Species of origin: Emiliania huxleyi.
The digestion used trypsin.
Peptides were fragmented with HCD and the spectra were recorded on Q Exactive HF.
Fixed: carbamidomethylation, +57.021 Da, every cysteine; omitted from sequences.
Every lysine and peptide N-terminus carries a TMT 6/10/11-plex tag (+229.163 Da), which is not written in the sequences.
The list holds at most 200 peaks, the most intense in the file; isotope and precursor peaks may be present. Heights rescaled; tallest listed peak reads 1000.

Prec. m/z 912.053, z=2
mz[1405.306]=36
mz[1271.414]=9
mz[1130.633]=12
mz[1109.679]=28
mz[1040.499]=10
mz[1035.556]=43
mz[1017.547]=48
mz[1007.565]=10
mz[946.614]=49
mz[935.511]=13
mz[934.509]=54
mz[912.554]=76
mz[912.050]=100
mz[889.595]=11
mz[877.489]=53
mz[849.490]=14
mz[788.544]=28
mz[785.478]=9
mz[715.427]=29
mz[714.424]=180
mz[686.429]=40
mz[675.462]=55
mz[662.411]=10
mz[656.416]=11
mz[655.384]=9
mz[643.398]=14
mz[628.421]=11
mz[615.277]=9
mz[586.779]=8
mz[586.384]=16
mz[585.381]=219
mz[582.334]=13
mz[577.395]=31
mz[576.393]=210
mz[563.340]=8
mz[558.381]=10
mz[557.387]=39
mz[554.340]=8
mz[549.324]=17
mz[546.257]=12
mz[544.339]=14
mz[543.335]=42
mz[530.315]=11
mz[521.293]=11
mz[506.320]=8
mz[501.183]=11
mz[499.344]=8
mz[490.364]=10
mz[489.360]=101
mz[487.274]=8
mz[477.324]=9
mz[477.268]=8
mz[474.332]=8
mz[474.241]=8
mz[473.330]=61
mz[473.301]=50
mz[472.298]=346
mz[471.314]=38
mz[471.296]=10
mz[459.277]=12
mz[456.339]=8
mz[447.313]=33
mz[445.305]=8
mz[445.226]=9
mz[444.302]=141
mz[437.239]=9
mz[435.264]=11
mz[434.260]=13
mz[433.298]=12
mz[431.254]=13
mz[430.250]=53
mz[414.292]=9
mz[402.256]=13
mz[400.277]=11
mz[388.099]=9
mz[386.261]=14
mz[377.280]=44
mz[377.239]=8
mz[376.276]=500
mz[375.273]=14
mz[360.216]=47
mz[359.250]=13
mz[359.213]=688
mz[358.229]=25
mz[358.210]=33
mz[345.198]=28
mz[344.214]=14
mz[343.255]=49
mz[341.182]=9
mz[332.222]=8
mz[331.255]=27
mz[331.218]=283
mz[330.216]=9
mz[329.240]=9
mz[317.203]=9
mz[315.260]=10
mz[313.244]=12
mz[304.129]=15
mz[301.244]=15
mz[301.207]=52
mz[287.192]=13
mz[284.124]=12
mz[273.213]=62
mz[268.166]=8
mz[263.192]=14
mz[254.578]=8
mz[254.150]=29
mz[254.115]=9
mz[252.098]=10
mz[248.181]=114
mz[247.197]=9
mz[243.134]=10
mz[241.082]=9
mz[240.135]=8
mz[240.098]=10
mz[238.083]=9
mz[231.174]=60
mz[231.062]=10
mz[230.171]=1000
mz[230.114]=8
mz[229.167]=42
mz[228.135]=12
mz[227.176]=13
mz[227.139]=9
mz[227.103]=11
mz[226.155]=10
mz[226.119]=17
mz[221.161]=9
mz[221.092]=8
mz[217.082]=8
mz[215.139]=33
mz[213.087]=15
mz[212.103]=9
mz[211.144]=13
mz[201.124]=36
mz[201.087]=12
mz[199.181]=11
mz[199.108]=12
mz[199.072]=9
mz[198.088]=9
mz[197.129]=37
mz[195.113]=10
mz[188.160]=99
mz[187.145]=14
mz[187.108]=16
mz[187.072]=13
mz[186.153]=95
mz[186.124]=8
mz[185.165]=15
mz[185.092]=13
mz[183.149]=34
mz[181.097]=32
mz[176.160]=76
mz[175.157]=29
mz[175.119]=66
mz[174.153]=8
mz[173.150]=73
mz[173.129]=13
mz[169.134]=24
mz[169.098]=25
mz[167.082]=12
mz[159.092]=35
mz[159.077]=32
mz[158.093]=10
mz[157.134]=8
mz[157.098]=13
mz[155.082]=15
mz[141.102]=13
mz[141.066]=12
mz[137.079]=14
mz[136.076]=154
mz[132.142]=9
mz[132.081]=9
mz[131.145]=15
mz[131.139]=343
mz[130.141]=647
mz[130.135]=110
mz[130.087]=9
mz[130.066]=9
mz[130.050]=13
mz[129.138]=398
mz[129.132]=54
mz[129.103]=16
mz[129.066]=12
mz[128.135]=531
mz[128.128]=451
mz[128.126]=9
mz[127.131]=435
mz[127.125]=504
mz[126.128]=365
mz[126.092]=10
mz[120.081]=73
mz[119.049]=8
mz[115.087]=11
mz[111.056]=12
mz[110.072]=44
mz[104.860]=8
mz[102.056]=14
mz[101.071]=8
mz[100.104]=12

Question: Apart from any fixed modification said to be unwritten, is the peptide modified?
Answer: Modifications to report: none.

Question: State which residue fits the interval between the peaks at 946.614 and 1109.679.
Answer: With a residue mass of 163.063, tyrosine (Y) matches the gap of 163.065.

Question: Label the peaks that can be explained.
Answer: Imm-E (102.06); tag reporter (126.13); tag reporter (127.13); tag reporter (127.13); tag reporter (128.13); tag reporter (128.13); tag reporter (128.14); tag reporter (129.13); tag reporter (129.14); tag reporter (130.14); tag reporter (130.14); tag reporter (131.14); tag reporter (131.15); tag reporter isotope (132.14); Imm-Y (136.08); Imm-Y isotope (137.08); int GT-H2O (141.07); int GT (159.08); int VS-H2O (169.10); int SI-CO (173.13); int VS (187.11); int TL-CO (187.15); int TL-H2O (197.13); int IL-CO (199.18); int SI (201.12); int TL (215.14); int YG (221.09); int IL (227.18); whole tag (230.17); whole tag isotope (231.17); int LE (243.13); a1 (331.22); a1 isotope (332.22); b1 (359.21); y1-NH3 (359.25); b1 isotope (360.22); y1 (376.28); y1 isotope (377.28); a2 (444.30); a2 isotope (445.31); b2 (472.30); b2 isotope (473.30); y2 (489.36); y2 isotope (490.36); a3 (557.39); y3-H2O (558.38); y3 (576.39); y3 isotope (577.40); b3 (585.38); b3 isotope (586.38); y4 (675.46); a4 (686.43); b4 (714.42); b4 isotope (715.43); y5 (788.54); a5 (849.49); b5 (877.49); y6 (889.60); p++ (912.05); p++ isotope (912.55); b6 (934.51); b6 isotope (935.51); y7 (946.61); a7 (1007.57); b7-H2O (1017.55); b7 (1035.56); y8 (1109.68); b8-H2O (1130.63)

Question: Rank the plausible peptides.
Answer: EILEYGTLVSIK
How sure: 99%

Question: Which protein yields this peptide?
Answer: PCI domain-containing protein (EMIHUDRAFT_457292, R1EJD8), residues 93 to 104 (not unique: other genes encoding it, 2).

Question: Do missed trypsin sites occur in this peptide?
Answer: There are none.

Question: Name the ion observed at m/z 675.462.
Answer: m/z 675.462 is identified as y4, representing the last 4 residues (VSIK), charge 1+.

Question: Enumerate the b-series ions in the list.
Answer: b1, b2, b3, b4, b5, b6 and b7.